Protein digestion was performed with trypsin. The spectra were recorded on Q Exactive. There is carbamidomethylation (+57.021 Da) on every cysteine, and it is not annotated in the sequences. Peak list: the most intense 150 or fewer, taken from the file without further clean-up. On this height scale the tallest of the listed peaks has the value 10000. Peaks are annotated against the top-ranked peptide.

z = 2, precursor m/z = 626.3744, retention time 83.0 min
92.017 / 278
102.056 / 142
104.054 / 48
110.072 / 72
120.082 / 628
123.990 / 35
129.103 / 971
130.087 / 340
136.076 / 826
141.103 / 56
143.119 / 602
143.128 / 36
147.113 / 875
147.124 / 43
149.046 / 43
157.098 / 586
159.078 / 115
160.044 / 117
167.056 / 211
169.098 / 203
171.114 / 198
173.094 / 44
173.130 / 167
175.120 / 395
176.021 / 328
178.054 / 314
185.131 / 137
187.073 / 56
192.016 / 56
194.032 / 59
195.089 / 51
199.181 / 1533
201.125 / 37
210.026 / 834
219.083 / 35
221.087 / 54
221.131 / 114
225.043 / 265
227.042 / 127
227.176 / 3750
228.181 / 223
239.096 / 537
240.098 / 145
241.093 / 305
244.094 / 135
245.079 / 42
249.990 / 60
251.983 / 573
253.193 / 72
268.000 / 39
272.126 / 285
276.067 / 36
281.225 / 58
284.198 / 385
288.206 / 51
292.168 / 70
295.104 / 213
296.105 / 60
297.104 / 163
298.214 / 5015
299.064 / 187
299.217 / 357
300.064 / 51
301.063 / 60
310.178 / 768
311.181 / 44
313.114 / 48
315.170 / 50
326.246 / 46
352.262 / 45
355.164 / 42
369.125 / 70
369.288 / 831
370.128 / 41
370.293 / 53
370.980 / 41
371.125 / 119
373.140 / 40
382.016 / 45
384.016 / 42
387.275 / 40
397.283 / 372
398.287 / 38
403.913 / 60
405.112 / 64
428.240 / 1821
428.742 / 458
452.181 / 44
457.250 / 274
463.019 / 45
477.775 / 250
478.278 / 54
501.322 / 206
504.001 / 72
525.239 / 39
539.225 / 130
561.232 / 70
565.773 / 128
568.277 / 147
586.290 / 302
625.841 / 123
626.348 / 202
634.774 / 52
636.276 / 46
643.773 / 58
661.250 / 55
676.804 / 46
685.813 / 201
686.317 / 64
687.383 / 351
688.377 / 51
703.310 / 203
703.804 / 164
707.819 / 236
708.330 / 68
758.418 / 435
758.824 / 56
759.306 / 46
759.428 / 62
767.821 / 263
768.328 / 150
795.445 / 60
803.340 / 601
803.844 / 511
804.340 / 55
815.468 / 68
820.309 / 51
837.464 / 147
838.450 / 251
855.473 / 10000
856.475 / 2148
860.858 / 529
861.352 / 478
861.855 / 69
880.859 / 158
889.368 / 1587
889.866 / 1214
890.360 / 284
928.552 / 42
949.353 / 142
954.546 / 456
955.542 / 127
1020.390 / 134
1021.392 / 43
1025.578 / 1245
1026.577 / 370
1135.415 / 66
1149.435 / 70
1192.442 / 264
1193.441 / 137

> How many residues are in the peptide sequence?
A total of 12 residues.

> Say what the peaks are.
  102.06 imm(E)
  141.10 internal PA-CO
  143.12 internal AV-CO
  159.08 internal GE-CO
  169.10 internal PA
  171.11 internal AV
  175.12 y1
  185.13 internal LA
  187.07 internal GE
  199.18 a2
  227.18 b2
  228.18 b2 13C
  244.09 internal EN
  284.20 internal LAV
  288.21 y2
  298.21 b3
  299.22 b3 13C
  355.16 internal PAGE
  369.29 a4
  370.29 a4 13C
  387.28 y3
  397.28 b4
  398.29 b4 13C
  428.24 y8^2+
  428.74 y8^2+ 13C
  477.78 y9^2+
  478.28 y9^2+ 13C
  501.32 y4
  568.28 internal PAGENV
  687.38 y6
  758.42 y7
  759.43 y7 13C
  837.46 y8-H2O
  838.45 y8-NH3
  855.47 y8
  856.48 y8 13C
  954.55 y9
  955.54 y9 13C
  1025.58 y10
  1026.58 y10 13C

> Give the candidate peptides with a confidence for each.
LLAVPAGENVLR (confidence 99%)
Apparently also in the isolation window: VGDAECDRICDEFYK, 3+, precursor 626.27. Ions: y1 147.11, b2 157.10, b3 272.13, y2 310.18, y3 457.25, y4 586.29, y6 861.35